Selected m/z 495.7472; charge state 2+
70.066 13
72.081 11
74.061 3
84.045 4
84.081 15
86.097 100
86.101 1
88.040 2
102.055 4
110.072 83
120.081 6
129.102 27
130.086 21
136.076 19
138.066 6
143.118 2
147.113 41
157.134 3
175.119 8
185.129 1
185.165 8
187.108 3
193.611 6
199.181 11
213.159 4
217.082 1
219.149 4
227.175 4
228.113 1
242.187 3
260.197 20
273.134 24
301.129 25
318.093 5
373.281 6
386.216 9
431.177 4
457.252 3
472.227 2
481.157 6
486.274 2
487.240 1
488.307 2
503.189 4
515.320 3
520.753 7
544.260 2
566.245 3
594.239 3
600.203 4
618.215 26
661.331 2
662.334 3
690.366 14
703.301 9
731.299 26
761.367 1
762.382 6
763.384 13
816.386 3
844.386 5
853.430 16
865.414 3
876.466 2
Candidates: {"HYSDDILK": 0.99}
PTMs: none | Theoretical neutral mass: 989.4818 Da | Error: -2.0 ppm | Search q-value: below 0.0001 | Protein: Chromosomal replication initiator protein DnaA (dnaA, A1B5X3) | Protein positions: 54-61 | Taxon: Paracoccus denitrificans | Precursor neutral mass: 989.480 Da | Order taken from the database: S3-D4
Assignments: 84.081 [immonium K-NH3]; 86.097 [immonium L/I]; 88.040 [immonium D]; 110.072 [immonium H]; 129.102 [y1-H2O]; 130.086 [y1-NH3]; 136.076 [immonium Y]; 147.113 [y1]; 199.181 [internal-IL-CO]; 227.175 [internal-IL]; 242.187 [y2-H2O]; 260.197 [y2]; 273.134 [a2]; 301.129 [b2]; 318.093 [internal-SDD]; 373.281 [y3]; 431.177 [internal-SDDI]; 481.157 [internal-YSDD]; 487.240 [precursor-NH3²⁺]; 488.307 [y4]; 503.189 [b4]; 600.203 [b5-H2O]; 618.215 [b5]; 690.366 [y6]; 703.301 [a6]; 731.299 [b6]; 816.386 [a7]; 844.386 [b7]; 853.430 [y7]

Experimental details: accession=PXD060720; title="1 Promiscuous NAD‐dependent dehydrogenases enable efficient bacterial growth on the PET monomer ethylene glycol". In terms of species, the sample is from Paracoccus denitrificans SD1. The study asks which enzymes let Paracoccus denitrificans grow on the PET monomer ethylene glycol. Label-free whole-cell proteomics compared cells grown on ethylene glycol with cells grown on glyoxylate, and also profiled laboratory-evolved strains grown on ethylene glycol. The proteins underwent trypsin digestion. Instrument used: Orbitrap Exploris 480. Fragmentation used: HCD.